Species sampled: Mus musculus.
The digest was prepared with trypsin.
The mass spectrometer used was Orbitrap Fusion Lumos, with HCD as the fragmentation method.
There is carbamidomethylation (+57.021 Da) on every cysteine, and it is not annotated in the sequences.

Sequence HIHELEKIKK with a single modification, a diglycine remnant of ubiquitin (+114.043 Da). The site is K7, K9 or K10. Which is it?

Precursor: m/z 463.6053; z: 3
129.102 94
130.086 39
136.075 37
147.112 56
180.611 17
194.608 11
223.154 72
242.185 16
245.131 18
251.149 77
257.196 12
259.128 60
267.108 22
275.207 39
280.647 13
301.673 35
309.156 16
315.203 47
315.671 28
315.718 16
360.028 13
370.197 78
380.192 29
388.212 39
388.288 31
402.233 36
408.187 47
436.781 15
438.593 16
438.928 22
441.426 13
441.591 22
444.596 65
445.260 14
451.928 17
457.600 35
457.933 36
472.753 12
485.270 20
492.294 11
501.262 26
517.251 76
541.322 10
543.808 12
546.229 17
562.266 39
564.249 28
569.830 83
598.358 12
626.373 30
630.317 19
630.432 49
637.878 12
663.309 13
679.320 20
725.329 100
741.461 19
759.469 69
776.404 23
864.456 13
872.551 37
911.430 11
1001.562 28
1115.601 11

It sits on K7: HIHELEK[GG]IKK. Supporting ion data: y2 at 275.207, y3 at 388.288 and b7++ at 501.262. Fit: K7, not K9. ion(s): y1 at 147.112, y2 at 275.207 and y3 at 388.288 | fits: K7 | does not fit: K10.

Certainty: firm
Peak labels: 129.10 is y1-H2O; 569.83 is y8++; 370.20 is b3-H2O; 251.15 is b2; 517.25 is b4; 223.15 is a2; 759.47 is y5; 259.13 is b4++; 147.11 is y1; 630.43 is y4; 388.21 is b3; 130.09 is y1-NH3; 275.21 is y2; 872.55 is y6; 457.93 is parent-NH3+++; 457.60 is parent-H2O+++; 388.29 is y3; 626.37 is y9++; 380.19 is b6++; 315.67 is b5++; 501.26 is b7++; 267.11 is HE internal; 485.27 is LEK[GG] internal; 741.46 is y5-H2O; 315.72 is y4++; 242.19 is IK internal; 436.78 is y6++; 257.20 is y2-H2O; 598.36 is LEK[GG]I internal; 194.61 is b3++; 492.29 is y7-H2O++